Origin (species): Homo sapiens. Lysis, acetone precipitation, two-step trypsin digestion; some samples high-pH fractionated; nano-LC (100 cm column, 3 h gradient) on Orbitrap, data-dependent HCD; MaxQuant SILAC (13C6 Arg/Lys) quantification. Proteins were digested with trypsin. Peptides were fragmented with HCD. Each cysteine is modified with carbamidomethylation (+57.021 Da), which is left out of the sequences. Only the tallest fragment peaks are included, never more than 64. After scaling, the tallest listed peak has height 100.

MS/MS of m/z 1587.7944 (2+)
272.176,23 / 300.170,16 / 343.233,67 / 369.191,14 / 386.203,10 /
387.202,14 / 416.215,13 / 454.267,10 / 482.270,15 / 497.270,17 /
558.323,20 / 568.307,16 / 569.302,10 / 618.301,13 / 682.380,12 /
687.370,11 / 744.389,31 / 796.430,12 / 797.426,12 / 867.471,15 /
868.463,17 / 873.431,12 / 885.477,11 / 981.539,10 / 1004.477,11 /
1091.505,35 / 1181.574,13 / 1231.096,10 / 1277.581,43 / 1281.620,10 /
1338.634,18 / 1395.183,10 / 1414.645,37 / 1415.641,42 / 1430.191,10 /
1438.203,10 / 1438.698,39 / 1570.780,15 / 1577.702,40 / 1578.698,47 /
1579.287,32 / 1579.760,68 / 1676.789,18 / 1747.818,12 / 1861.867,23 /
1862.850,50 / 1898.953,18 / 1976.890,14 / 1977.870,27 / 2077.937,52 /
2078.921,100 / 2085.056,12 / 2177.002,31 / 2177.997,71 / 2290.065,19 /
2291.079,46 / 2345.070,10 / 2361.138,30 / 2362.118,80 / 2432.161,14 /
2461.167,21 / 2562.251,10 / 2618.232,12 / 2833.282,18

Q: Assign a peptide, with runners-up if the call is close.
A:
1. WISLNTVALVTDNAVYHWSMEGESQPVK (confident)

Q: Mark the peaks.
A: y3 +PVK = 343.23 | y5 +SQ = 558.32 | y6 +E = 687.37 | y7 +G = 744.39 | y8 +E = 873.43 | y9 +M = 1004.48 | y10 +S = 1091.51 | y11 +W = 1277.58 | y12 +H = 1414.65 | y13 +Y = 1577.70 | y14 +V = 1676.79 | y15 +A = 1747.82 | y16 +N = 1861.87 | y17 +D = 1976.89 | y18 +T = 2077.94 | y19 +V = 2177.00 | y20 +L = 2290.07 | y21 +A = 2361.14 | y26++ = 1438.20 | b2 +WI = 300.17 | b3 +S = 387.20 | b8 = 885.48 | y4-NH3 = 454.27 | b3-H2O = 369.19 | b4-H2O = 482.27 | b7-H2O = 796.43 | b7-NH3 = 797.43 | b8-H2O = 867.47 | b8-NH3 = 868.46 | b9-NH3 = 981.54 | a2 = 272.18 | parent-NH3++ = 1579.29 | int. NTVA = 386.20 | int. SLNT = 416.22 | y12 isotope = 1415.64 | y13 isotope = 1578.70 | y19 isotope = 2178.00 | y20 isotope = 2291.08

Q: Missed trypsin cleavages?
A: Zero missed sites.

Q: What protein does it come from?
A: Clathrin heavy chain 1 (CLTC, Q00610), residues 113 to 140.